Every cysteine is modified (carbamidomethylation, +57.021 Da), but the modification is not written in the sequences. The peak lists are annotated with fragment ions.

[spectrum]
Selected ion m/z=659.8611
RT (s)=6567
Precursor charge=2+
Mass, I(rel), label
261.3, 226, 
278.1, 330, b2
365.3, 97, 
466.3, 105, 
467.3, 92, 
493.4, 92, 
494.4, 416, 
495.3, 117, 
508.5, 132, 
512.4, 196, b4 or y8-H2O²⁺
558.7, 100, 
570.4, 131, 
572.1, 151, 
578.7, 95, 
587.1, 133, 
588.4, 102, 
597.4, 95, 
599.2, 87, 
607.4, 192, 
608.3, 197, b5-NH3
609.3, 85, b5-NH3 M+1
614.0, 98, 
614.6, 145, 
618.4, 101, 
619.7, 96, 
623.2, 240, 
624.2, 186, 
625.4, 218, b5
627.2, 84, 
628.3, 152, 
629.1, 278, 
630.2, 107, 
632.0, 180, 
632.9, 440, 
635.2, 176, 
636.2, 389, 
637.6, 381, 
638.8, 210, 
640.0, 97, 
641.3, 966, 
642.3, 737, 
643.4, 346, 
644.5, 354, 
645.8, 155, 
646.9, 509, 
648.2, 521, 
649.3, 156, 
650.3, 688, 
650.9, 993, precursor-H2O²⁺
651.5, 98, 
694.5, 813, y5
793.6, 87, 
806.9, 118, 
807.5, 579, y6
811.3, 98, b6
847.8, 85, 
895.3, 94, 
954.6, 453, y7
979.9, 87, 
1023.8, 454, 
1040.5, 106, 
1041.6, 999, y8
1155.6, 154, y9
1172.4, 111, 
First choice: YNSFIWEILK[Label:13C(6)], probability 99%
Molecular formula: C59[13C]6H93N13O16
Error: +0.9 ppm
Intensity explained: 31%
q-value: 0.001
Source protein: N-acetylglucosaminyl-phosphatidylinositol de-N-acetylase (GPI12, P23797)
Location: 220-229
Residues whose order the peaks leave open: E7-K10

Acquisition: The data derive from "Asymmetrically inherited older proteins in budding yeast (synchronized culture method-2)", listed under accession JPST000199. The sample was taken from Saccharomyces cerevisiae. The study seeks yeast proteins whose older copies are preferentially retained by mother cells at division, which may contribute to replicative aging. Virgin G1 cells were grown through one synchronized cycle while newly synthesized proteins were labelled with stable-isotope amino acids; mother and daughter cells were then separated and their proteomes analysed in three datasets, each fractionated. The sample: run type: fraction series; material: mother cells; time: one synchronized cell cycle from virgin G1 cells; fraction: 10. The protein sample was treated with trypsin for digestion. Data were collected on LTQ Orbitrap. Fragments were measured at unit resolution, so match them within 0.5 m/z.